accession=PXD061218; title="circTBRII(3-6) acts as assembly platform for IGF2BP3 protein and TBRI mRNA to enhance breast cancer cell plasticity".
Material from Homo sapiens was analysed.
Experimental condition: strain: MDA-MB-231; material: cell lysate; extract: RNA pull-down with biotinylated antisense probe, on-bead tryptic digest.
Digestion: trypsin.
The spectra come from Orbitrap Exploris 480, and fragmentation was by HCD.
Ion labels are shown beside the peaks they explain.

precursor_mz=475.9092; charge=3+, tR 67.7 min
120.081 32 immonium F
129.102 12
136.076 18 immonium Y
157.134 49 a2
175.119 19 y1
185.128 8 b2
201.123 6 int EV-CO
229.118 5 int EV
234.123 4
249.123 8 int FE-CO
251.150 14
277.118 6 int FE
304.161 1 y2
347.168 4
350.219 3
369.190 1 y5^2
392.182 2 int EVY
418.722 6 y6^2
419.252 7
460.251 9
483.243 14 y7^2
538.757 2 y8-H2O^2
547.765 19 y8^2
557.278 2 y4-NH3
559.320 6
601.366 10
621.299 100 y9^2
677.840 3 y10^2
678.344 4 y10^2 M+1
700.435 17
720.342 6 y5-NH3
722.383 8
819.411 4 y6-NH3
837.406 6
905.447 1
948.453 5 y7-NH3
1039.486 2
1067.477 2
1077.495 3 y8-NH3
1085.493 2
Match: AIFEEVYRNER [firm]
Theoretical neutral mass: 1424.7048 Da | Error: +0.7 ppm | Share of listed intensity explained: 75% | Bonds covered: 8 of 10 | Source protein: WD repeat-containing protein 76 (WDR76, Q9H967) | Residues: 393-403